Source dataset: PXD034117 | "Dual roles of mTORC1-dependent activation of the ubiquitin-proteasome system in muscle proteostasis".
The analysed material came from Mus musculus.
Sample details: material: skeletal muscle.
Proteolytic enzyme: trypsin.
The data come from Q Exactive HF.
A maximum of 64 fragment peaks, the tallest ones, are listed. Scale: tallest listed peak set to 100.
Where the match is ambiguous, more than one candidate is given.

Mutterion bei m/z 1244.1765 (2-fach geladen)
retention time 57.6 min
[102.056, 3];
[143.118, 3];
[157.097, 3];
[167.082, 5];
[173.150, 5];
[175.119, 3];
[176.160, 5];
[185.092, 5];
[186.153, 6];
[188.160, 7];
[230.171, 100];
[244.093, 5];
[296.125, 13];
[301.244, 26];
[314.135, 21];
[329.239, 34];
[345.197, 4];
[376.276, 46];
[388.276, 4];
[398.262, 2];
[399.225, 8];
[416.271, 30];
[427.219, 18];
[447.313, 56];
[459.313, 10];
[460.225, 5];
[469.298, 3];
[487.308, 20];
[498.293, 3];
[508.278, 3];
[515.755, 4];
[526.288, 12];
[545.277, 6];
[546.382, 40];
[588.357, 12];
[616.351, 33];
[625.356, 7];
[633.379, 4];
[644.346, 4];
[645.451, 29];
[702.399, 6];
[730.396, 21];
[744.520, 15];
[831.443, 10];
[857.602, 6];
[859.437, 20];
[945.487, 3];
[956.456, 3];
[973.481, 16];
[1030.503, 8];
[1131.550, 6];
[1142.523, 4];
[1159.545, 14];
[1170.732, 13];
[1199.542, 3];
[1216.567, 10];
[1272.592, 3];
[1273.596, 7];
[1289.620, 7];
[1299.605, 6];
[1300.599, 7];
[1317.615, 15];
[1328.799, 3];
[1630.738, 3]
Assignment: (tmt)-VSAENENGEGTPSEIVVVAK(tmt) [confident]
Modifications: a TMT 6/10/11-plex tag on the N-terminus and a TMT 6/10/11-plex tag on K20 | Monoisotopic mass: 2486.3270 Da | Precursor error: +4.6 ppm | Intensity explained: 90% | Backbone bonds with an ion: 17 of 19 | Protein: Titin (Ttn, A2ASS6) | Stretches of unproven order: P12-E14
Interpreted peaks:
[102.056, 3] [imm E];
[143.118, 3] [n/a];
[157.097, 3] [int(PS-CO)];
[167.082, 5] [int(PS-H2O)];
[173.150, 5] [n/a];
[175.119, 3] [n/a];
[176.160, 5] [n/a];
[185.092, 5] [int(PS)];
[186.153, 6] [n/a];
[188.160, 7] [n/a];
[230.171, 100] [whole tag];
[244.093, 5] [int(EN)];
[296.125, 13] [int(PSE-H2O)];
[301.244, 26] [a(1)+];
[314.135, 21] [int(PSE)];
[329.239, 34] [b(1)+];
[345.197, 4] [n/a];
[376.276, 46] [y(1)+];
[388.276, 4] [a(2)+];
[398.262, 2] [b(2)-H2O+];
[399.225, 8] [n/a];
[416.271, 30] [b(2)+];
[427.219, 18] [int(PSEI)];
[447.313, 56] [y(2)+];
[459.313, 10] [a(3)+];
[460.225, 5] [n/a];
[469.298, 3] [b(3)-H2O+];
[487.308, 20] [b(3)+];
[498.293, 3] [n/a];
[508.278, 3] [n/a];
[515.755, 4] [n/a];
[526.288, 12] [int(PSEIV)];
[545.277, 6] [n/a];
[546.382, 40] [y(3)+];
[588.357, 12] [a(4)+];
[616.351, 33] [b(4)+];
[625.356, 7] [int(PSEIVV)];
[633.379, 4] [n/a];
[644.346, 4] [n/a];
[645.451, 29] [y(4)+];
[702.399, 6] [a(5)+];
[730.396, 21] [b(5)+];
[744.520, 15] [y(5)+];
[831.443, 10] [a(6)+];
[857.602, 6] [y(6)+];
[859.437, 20] [b(6)+];
[945.487, 3] [a(7)+];
[956.456, 3] [b(7)-NH3+];
[973.481, 16] [b(7)+];
[1030.503, 8] [b(8)+];
[1131.550, 6] [a(9)+];
[1142.523, 4] [b(9)-NH3+];
[1159.545, 14] [b(9)+];
[1170.732, 13] [y(9)+];
[1199.542, 3] [b(10)-NH3+];
[1216.567, 10] [b(10)+];
[1272.592, 3] [n/a];
[1273.596, 7] [n/a];
[1289.620, 7] [a(11)+];
[1299.605, 6] [b(11)-H2O+];
[1300.599, 7] [b(11)-NH3+];
[1317.615, 15] [b(11)+];
[1328.799, 3] [y(11)+];
[1630.738, 3] [b(14)+]